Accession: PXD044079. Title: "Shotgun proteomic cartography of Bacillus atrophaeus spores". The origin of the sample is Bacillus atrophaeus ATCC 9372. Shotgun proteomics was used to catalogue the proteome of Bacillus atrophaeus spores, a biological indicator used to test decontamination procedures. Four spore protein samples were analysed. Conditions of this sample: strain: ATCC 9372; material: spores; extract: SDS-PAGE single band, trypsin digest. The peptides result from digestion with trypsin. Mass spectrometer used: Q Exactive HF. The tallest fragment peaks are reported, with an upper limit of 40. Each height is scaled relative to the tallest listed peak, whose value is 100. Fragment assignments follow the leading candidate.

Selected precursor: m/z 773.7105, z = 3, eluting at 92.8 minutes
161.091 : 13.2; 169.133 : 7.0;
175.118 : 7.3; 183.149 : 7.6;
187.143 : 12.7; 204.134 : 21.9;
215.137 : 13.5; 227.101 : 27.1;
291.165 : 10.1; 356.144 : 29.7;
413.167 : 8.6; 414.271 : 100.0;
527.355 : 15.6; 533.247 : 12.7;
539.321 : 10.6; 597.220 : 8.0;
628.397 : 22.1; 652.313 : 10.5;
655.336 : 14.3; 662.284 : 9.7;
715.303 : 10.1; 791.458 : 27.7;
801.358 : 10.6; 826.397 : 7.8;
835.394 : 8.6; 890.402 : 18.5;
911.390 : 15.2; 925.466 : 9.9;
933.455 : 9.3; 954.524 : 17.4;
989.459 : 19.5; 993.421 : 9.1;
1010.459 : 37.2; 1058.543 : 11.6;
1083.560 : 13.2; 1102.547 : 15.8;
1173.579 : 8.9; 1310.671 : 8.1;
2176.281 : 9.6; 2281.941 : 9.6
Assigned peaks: y2 +GK = 204.13, y4 +PL = 414.27, y5 +I = 527.36, y6 +T = 628.40, y7 +Y = 791.46, y8 +Y = 954.52, y9 +E = 1083.56, y11(2+) +PE = 655.34, b8 = 911.39, b9 +V = 1010.46, b9-NH3 = 993.42, a2 = 161.09, internal TI-CO = 187.14, internal TI = 215.14, internal PE = 227.10, internal PEE = 356.14
Sequence: TSYNMKGEVPEEYYTIPLGK (fairly confident, 90%)
Mods: none; Formula: C105H159N23O34S; Precursor error: -1.9 ppm; Bond coverage: 9 of 19; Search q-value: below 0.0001; Measured neutral mass: 2318.110 Da; Residues whose order the peaks leave open: T1-E8, P10-E11, P17-L18, G19-K20